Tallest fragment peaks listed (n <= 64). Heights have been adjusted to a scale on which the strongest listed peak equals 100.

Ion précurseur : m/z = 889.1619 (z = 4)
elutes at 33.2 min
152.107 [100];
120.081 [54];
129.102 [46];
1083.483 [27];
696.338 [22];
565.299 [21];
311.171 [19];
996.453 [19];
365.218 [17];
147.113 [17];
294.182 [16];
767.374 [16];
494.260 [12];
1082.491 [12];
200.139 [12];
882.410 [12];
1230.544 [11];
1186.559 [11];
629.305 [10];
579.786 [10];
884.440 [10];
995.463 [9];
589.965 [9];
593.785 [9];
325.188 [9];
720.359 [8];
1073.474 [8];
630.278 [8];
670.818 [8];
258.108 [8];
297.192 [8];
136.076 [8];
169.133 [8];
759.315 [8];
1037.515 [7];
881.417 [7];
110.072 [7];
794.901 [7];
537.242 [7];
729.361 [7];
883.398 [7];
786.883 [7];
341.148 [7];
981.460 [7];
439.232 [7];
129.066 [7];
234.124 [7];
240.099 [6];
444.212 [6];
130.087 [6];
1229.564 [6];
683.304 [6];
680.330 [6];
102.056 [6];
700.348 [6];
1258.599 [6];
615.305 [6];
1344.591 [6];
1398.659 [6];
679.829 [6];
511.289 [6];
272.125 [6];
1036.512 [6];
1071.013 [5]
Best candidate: AKDEADEKDAIATVNK[Crotonyl]QEDANFSNNAMAEAFK [firm]
Mods: crotonylation on K16; Error: -3.6 ppm; Bond coverage: 21 of 31; Order not fixed by the main ion series: A1-K2, D3-E4, A5-D6, K8-A10, N15-K16, Q17-N21
Peak labels: 102.056 E immonium | 120.081 F immonium | 129.102 y1-H2O | 130.087 y1-NH3 | 147.113 y1 | 200.139 b2 | 240.099 internal QE-H2O | 258.108 internal QE | 272.125 internal AEA | 294.182 y2 | 297.192 internal K[Crotonyl]Q-CO | 311.171 internal NK[Crotonyl] | 325.188 internal K[Crotonyl]Q | 365.218 y3 | 439.232 internal NK[Crotonyl]Q | 444.212 b4 | 494.260 y4 | 511.289 internal TVNK[Crotonyl] | 537.242 b10²⁺ | 565.299 y5 | 589.965 b16³⁺ | 593.785 b11²⁺ | 629.305 b12²⁺ | 630.278 b6 | 670.818 b13-H2O²⁺ | 679.829 b13²⁺ | 680.330 b13²⁺ 13C | 696.338 y6 | 720.359 b14-H2O²⁺ | 729.361 b14²⁺ | 759.315 b7 | 767.374 y7 | 881.417 y8 | 884.440 b16²⁺ | 995.463 y9 | 1073.474 b10 | 1082.491 y10 | 1186.559 b11 | 1229.564 y11

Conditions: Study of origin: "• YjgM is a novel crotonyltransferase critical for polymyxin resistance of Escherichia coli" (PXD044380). The sample comes from Escherichia coli. Experimental condition: material: whole-cell protein; genotype: wild type; extract: crotonyl-lysine peptide enrichment. The proteins were cleaved with trypsin. Which instrument and fragmentation? Q Exactive and HCD.